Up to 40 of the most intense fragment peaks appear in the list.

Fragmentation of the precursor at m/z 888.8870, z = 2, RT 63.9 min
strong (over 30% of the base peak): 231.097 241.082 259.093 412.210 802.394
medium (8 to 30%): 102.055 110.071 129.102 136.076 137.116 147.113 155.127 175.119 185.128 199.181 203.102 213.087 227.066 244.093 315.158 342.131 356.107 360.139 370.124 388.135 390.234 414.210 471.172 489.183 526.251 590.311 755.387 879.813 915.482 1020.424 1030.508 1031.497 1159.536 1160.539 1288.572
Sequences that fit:
1) TEEEEEDLPDAQ[Deamidated]TAAK (99%)
Calculated monoisotopic mass: 1775.7585 Da
Mass error: +0.5 ppm
Bond coverage: 10 of 15
Peaks accounted for: 102.055 (immonium E) | 129.102 (y1-H2O) | 147.113 (y1) | 203.102 (a2) | 213.087 (b2-H2O) | 231.097 (b2) | 241.082 (EE-H2O internal) | 259.093 (EE internal) | 342.131 (b3-H2O) | 360.139 (b3) | 370.124 (EEE-H2O internal) | 388.135 (EEE internal) | 390.234 (y4) | 471.172 (b4-H2O) | 489.183 (b4) | 590.311 (y6) | 802.394 (y8) | 915.482 (y9) | 1030.508 (y10) | 1159.536 (y11) | 1160.539 (y11 isotope) | 1288.572 (y12)

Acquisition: Species: Homo sapiens. Conditions of this sample: material: formalin-fixed paraffin-embedded tumor tissue; clinical group: diffuse large B-cell lymphoma; mixed: patient tumor and super-SILAC cell line standard; extract: tryptic peptides, strong anion exchange fractionation. Proteins were proteolysed with trypsin. Method used for fragmentation: HCD.